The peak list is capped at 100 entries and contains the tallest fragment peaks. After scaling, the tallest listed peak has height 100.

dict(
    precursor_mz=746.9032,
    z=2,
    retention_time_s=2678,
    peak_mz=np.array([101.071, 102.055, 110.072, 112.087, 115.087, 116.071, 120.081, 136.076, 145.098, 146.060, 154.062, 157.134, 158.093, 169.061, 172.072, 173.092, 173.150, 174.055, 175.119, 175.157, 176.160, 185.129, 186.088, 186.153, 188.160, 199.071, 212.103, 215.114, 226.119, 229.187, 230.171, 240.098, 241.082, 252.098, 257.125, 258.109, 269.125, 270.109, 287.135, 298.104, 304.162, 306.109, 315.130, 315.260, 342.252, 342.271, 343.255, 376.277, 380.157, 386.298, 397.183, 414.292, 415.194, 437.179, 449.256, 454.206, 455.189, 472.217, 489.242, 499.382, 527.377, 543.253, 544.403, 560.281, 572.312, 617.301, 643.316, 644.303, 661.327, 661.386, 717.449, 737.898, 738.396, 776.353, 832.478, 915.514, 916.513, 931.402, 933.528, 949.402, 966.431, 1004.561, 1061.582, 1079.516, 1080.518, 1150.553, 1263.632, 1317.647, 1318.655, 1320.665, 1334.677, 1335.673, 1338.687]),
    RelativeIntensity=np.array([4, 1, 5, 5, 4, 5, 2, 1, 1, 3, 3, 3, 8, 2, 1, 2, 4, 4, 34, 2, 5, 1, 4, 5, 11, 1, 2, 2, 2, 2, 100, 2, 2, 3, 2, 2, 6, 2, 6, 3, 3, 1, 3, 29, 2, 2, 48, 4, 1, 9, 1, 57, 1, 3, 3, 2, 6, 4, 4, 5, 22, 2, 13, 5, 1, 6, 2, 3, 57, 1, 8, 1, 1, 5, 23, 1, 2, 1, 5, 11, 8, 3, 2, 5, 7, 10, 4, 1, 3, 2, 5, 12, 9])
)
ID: [TMT6plex]-LAIW[Trp->Kynurenin]DTAGQER
Probability: 90%
Intensity explained: 76%
Cleavages seen: 10 of 10
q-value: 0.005
Observed mass: 1491.792 Da
Order not shown by the fragments: none
Annotation: 175.119 -> y1+; 304.162 -> y2+; 489.242 -> y4+; 560.281 -> y5+; 661.327 -> y6+; 776.353 -> y7+; 966.431 -> y8+; 1079.516 -> y9+; 1150.553 -> y10+; 343.255 -> b1+; 414.292 -> b2+; 527.377 -> b3+; 717.449 -> b4+; 832.478 -> b5+; 933.528 -> b6+; 1004.561 -> b7+; 1061.582 -> b8+; 158.093 -> y1-NH3+; 287.135 -> y2-NH3+; 415.194 -> y3-NH3+; 472.217 -> y4-NH3+; 543.253 -> y5-NH3+; 643.316 -> y6-H2O+; 644.303 -> y6-NH3+; 949.402 -> y8-NH3+; 915.514 -> b6-H2O+; 315.260 -> a1+; 386.298 -> a2+; 499.382 -> a3+; 737.898 -> p-H2O++; 738.396 -> p-NH3++; 145.098 -> int. TA-CO; 157.134 -> int. AI-CO; 173.092 -> int. TA; 185.129 -> int. AI; 186.088 -> int. GQ; 240.098 -> int. QE-H2O; 257.125 -> int. AGQ; 258.109 -> int. QE; 306.109 -> int. W[Trp->Kynurenin]D; 315.130 -> int. GQE; 101.071 -> immonium Q; 102.055 -> immonium E; 112.087 -> immonium R-NH3; 230.171 -> intact tag; 1080.518 -> y9+ isotope

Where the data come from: The sample comes from Mus musculus. Conditions of this sample: strain: C57BL/6 background; material: tibialis anterior muscle; health: mixed: healthy and Duchenne muscular dystrophy models; time: 80 weeks of age; multiplexed genotypes: wild type, mdx, mdx52 (3 mice each); fraction: IEF fraction 40. The proteins underwent trypsin digestion. Note that the data were acquired on Q Exactive with HCD fragmentation.